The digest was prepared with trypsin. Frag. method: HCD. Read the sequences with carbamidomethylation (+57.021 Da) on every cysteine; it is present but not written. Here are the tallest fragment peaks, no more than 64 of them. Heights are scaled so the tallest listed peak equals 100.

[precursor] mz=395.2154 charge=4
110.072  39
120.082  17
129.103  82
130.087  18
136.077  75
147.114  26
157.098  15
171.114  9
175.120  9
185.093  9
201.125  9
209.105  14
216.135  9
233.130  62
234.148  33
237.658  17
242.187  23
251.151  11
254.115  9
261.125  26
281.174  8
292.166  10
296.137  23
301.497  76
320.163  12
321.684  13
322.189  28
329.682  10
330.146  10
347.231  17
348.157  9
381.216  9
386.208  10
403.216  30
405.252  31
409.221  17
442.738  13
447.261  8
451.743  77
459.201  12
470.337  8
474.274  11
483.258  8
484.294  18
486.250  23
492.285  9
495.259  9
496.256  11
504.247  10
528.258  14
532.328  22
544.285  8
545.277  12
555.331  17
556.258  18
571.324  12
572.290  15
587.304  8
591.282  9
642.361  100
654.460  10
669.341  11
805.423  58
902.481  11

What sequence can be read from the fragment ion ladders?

For precursor m/z 395.2154 and charge 4+: neutral mass 1576.832 Da.

y ladder as read from the C-terminus, with water plus a proton (19.018) as the base:
y1 147.114: +128.096 = K
y2 234.148: +87.034 = S
y3 347.231: +113.083 = L/I
y4 484.294: +137.063 = H
y5 555.331: +71.037 = A
y6 642.361: +87.030 = S
y7 805.423: +163.062 = Y
y8 902.481: +97.058 = P
Mass difference, last y ion to MH+: 675.36 = a gap that this step does not resolve

b series, read from the N-terminus, beginning at a proton (1.007):
b2 242.187: +241.180 = perhaps K + L/I (order unknown)
b3 405.252: +163.065 = Y

Given the precursor mass, the b ion at 405.252 and the y ion at 902.481 break bonds that are 271.11 apart: perhaps D + R (order unknown)

These singly charged ions give only part of the sequence: <gap 241.180>Y<gap 271.11>PYSAHLSK. Mass does not tell L from I, so L stands for either.

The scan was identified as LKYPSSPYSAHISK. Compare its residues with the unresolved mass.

241.180 Da is LK, whose residues add up to 241.179.
271.11 Da is PSS, whose residues add up to 271.117.
Total: 1576.825 Da calculated, 1576.832 Da from the precursor.

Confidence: secure
Peak annotations: 110.07: immonium H; 129.10: y1-H2O+; 130.09: y1-NH3+; 136.08: immonium Y; 147.11: y1+; 157.10: internal PS-CO; 185.09: internal PS; 201.13: internal IS; 209.11: internal AH; 216.14: y2-H2O+; 233.13: internal YP-CO; 234.15: y2+; 242.19: b2+; 251.15: internal HI; 261.13: internal YP; 292.17: internal KY; 296.14: internal SAH; 301.50: y8+++; 321.68: y6++; 322.19: internal AHI; 329.68: b6-H2O++; 330.15: internal YPS-H2O; 347.23: y3+; 348.16: internal YPS; 403.22: y7++; 405.25: b3+; 409.22: internal SAHI; 442.74: y8-H2O++; 451.74: y8++; 459.20: internal YSAH; 484.29: y4+; 486.25: y9-H2O++; 495.26: y9++; 555.33: y5+; 556.26: internal PYSAH; 571.32: b5-H2O+; 587.30: y11++; 642.36: y6+; 669.34: internal PYSAHI; 805.42: y7+; 902.48: y8+